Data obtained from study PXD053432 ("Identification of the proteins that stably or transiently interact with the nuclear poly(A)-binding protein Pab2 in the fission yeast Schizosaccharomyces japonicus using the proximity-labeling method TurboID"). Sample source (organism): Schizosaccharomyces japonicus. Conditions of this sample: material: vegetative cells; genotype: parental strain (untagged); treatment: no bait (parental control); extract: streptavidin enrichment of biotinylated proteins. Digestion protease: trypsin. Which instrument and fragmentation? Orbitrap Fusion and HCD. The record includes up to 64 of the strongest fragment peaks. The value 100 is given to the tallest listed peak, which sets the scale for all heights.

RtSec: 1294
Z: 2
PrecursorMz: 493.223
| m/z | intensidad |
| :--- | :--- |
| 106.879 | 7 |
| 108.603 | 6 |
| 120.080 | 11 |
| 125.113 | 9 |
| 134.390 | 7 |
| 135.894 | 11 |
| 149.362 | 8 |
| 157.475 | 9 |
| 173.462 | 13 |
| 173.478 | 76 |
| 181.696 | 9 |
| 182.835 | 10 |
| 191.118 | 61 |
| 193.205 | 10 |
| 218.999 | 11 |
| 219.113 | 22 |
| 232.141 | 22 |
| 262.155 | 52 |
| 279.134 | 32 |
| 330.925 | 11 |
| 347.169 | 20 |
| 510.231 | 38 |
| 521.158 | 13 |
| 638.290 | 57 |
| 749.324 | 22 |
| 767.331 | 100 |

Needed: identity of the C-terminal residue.
R, that is, arginine.

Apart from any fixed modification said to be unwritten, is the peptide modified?
Negative.

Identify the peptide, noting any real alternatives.
AFEQYDGR
Conf.: 99%

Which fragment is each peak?
120.080 (imm(F)), 191.118 (a2), 219.113 (b2), 232.141 (y2), 347.169 (y3), 510.231 (y4), 638.290 (y5), 749.324 (y6-H2O), 767.331 (y6)

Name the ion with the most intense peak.
You are looking at y6 at m/z 767.331, which corresponds to the last 6 residues (EQYDGR), charge 1+.